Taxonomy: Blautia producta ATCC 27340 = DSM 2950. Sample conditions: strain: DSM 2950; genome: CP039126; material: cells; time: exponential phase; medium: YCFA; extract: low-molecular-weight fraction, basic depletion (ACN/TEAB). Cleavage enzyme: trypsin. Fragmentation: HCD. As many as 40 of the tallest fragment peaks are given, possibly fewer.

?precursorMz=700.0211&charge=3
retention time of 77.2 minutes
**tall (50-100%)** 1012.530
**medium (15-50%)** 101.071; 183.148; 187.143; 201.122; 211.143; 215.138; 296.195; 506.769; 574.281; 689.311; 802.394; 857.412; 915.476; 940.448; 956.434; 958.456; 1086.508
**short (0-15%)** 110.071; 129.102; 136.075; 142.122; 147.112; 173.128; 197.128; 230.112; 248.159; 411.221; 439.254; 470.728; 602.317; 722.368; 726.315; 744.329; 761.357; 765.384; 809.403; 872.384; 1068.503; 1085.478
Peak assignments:
147.112,y1
248.159,y2
411.221,y3
574.281,y4
689.311,y5
802.394,y6
915.476,y7
1012.530,y8
506.769,y8(2+)
215.138,b2
857.412,b7
958.456,b8
1086.508,b9
129.102,y1-H2O
197.128,b2-H2O
296.195,b3-H2O
940.448,b8-H2O
470.728,b8-H2O(2+)
1068.503,b9-H2O
187.143,a2
183.148,int. PL-CO
211.143,int. PL
230.112,int. QT
439.254,int. PLID
602.317,int. PLIDY
101.071,imm Q
110.071,imm H
136.075,imm Y
Peptide call: LTVYHDQTQPLIDYYTK (confidence 0.99)
PTMs: none; Mass error: -0.2 ppm; Intensity explained: 80%; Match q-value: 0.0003; Precursor neutral mass: 2097.041 Da
Looks chimeric with: VTIEM[Oxidation]SPYDLSK (2+, m/z 699.84): b2 201.122, y6 722.368, y7 809.403, y8 956.434, y9 1085.478